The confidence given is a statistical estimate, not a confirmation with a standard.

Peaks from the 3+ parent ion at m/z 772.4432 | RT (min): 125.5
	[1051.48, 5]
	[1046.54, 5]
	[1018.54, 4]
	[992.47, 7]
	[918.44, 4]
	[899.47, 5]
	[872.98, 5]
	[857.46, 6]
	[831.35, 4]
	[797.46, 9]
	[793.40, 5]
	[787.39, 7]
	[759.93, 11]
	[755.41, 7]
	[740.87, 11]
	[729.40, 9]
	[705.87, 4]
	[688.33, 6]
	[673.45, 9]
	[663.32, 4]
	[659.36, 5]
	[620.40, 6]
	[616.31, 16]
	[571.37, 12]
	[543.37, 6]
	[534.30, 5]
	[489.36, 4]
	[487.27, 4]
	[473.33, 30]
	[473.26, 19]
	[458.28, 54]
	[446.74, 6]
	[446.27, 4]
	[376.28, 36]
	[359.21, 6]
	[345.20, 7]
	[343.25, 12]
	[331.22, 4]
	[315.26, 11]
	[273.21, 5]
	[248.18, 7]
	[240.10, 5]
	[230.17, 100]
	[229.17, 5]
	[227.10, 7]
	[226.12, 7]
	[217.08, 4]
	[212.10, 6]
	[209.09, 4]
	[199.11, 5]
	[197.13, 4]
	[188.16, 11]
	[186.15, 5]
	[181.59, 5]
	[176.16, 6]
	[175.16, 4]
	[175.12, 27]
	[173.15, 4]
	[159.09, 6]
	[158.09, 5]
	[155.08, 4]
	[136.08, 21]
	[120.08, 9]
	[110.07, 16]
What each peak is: [(376.28, "y1+"), (473.33, "y2+"), (620.40, "y3+"), (759.93, "y9++"), (872.98, "y11++"), (343.25, "b1+"), (458.28, "b2+"), (571.37, "b3+"), (797.46, "b5+"), (315.26, "a1+"), (543.37, "a3+"), (899.47, "int(PGK[+229.1629]EEE)"), (120.08, "imm F"), (230.17, "cleaved tag")]
Call: [+229.1629]-LDLPEPGK[+229.1629]EEEFPK[+229.1629] - 99%
Calculated mass: 2314.3029 Da
Error: +2.1 ppm
Explained intensity: 47%
Cleavages seen: 7 of 13
Observed mass: 2314.308 Da

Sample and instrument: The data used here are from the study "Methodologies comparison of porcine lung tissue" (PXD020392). This one is from Sus scrofa domesticus. Lung proteins extracted by boiling in SDS/NP-40 lysis buffer, BCA and in-gel quantitation, TMT 11-plex labelling, peptide fractionation, Orbitrap LC-MS with MS2, SPS-MS3 or RTS-MS3 acquisition. Experimental condition: material: lung tissue; tmt mix: control and hydrogen sulfide inhalation lung samples; fraction: fraction 4. Enzyme: trypsin. Instrument = Orbitrap Fusion Lumos; fragmentation = HCD.